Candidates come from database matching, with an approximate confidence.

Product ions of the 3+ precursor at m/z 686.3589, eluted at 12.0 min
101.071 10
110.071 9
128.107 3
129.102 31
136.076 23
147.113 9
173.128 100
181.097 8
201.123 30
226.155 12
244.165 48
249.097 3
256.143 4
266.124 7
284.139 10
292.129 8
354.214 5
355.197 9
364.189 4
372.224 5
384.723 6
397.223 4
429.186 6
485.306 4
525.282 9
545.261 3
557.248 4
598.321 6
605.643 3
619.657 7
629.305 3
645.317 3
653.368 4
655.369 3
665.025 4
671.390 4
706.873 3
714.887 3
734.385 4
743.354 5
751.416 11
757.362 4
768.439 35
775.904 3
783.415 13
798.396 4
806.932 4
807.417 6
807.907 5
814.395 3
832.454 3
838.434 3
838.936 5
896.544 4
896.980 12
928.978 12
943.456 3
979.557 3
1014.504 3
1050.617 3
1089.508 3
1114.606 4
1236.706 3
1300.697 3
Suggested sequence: TVYQHQK(cm)AM(ox)KPWIQPK
Estimated confidence: 0.75
Lower-ranked matches: something unlisted [0.25]
Neutral mass: 2056.055 Da
What each peak is:
mz,ion
147.113,y1 +K
244.165,y2 +P
372.224,y3 +Q
485.306,y4 +I
671.390,y5 +W
768.439,y6 +P
384.723,y6²⁺
1114.606,y9 +AM(ox)K
1300.697,y10 +K(cm)
714.887,y11²⁺ +Q
783.415,y12²⁺ +H
928.978,y14²⁺ +YQ
619.657,y14³⁺
201.123,b2 +TV
364.189,b3 +Y
629.305,b5 +QH
757.362,b6 +Q
943.456,b7 +K(cm)
1014.504,b8 +A
645.317,b10²⁺ +M(ox)K
129.102,y1-H2O
226.155,y2-H2O
354.214,y3-H2O
355.197,y3-NH3
751.416,y6-NH3
1236.706,y10-CH4SO
838.936,y13-NH3²⁺
896.980,y14-CH4SO²⁺
173.128,a2
665.025,parent-CH4SO³⁺
256.143,int PW-CO
266.124,int QH
284.139,int PW
292.129,int YQ
397.223,int PWI
429.186,int YQH
525.282,int PWIQ
557.248,int YQHQ
101.071,Imm-Q
110.071,Imm-H
136.076,Imm-Y

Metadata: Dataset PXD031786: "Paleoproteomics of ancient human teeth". organism=Homo sapiens. Recorded for this sample: material: ancient tooth. Digestion protease: trypsin. The instrument was Orbitrap Exploris 480.